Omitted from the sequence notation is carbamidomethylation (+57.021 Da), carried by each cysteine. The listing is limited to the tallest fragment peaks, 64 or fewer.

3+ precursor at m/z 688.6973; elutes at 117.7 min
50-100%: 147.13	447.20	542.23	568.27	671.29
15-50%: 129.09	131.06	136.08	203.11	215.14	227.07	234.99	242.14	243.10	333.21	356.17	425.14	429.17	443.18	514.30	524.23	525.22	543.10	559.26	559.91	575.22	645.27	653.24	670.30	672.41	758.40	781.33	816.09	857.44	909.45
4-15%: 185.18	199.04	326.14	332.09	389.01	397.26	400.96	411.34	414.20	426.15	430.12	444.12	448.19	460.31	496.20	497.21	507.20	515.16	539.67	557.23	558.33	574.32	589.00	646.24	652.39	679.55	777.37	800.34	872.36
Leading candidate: QM(ox)LAVSATYPEVLANALTR, probability 98%
Error: -1.0 ppm | Intensity explained: 19% | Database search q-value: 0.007 | Observed mass: 2063.070 Da | Order not shown by the fragments: Q1-V5, S6-Y9, P10-E11, N15-R19
Assigned peaks: {"imm. Y": 136.08, "b3+ or y3+": 389.01, "b4-NH3+ or y4-NH3+": 443.18, "y4+ or b4+": 460.31, "y10++": 542.23, "b5+": 559.26, "y5+": 574.32, "y6+": 645.27, "y7+": 758.40, "b8-H2O+": 800.34, "y8+": 857.44}

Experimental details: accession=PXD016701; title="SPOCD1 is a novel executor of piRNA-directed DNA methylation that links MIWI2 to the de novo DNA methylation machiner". The sample was obtained from Mus musculus. The study asks how the piRNA-guided protein MIWI2 directs de novo DNA methylation of young transposable elements in male foetal germ cells. Anti-HA affinity purifications from foetal testes of mice carrying HA-tagged SPOCD1 were compared with the same purification from wild-type testes to find SPOCD1-associated proteins, with lysates treated with benzonase. The sample: material: foetal testis; time: embryonic day 16.5; genotype: Spocd1 HA-tagged (Spocd1HA/+); treatment: benzonase; extract: anti-HA immunoprecipitation. The protease here was trypsin. MS2 spectra: HCD, acquired on Orbitrap Fusion Lumos. Fragment tolerance: 0.5 m/z.